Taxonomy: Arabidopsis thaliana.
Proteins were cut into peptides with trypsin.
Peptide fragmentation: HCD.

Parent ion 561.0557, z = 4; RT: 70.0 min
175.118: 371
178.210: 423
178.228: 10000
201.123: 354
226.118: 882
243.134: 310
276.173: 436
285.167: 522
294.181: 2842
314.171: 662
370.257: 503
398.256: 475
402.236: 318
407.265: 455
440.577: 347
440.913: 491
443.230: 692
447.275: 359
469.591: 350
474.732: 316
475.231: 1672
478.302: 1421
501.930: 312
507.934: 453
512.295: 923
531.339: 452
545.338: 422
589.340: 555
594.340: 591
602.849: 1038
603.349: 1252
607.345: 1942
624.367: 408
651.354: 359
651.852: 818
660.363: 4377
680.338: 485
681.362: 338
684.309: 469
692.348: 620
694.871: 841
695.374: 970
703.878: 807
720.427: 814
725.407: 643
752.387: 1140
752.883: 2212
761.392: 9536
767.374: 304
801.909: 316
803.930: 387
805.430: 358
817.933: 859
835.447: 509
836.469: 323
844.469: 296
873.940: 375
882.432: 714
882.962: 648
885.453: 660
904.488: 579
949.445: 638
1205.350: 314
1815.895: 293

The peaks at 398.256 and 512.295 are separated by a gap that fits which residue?
With a residue mass of 114.043, asparagine (N) matches the gap of 114.039.

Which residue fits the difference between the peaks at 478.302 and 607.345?
Measured gap 129.043 versus residue mass 129.043: a match to glutamate (E).

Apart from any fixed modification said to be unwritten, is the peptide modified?
None.

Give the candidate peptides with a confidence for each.
RQINKPRPVDDSDLEAIFK, secure

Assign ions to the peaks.
294.181 y2 +FK
407.265 y3 +I
478.302 y4 +A
607.345 y5 +E
720.427 y6 +L
752.883 y13++
285.167 b2 +RQ
398.256 b3 +I
512.295 b4 +N
447.275 b7++ +KPR
545.338 b9++ +PV
602.849 b10++ +D
402.236 b10+++
660.363 b11++ +D
440.577 b11+++
703.878 b12++ +S
469.591 b12+++
761.392 b13++ +D
507.934 b13+++
817.933 b14++ +L
276.173 y2-H2O
589.340 y5-H2O
594.340 b10-NH3++
651.354 b11-H2O++
651.852 b11-NH3++
694.871 b12-H2O++
752.387 b13-H2O++
873.940 b15-NH3++
370.257 a3
243.134 int(LE)
314.171 int(LEA)
680.338 int(PRPVDD)
440.913 b11+++ iso1
603.349 b10++ iso1
695.374 b12-H2O++ iso1

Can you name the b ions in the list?
b2, b3, b4, b7, b9, b10, b11, b12, b13 and b14.

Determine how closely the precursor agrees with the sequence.
A theoretical m/z of 561.0551 puts the error at +1.1 ppm.

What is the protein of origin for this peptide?
(thale cress) hypothetical protein (At3g09210, A0A654F6U1), residues 191 to 209 (shared; other genes: 3).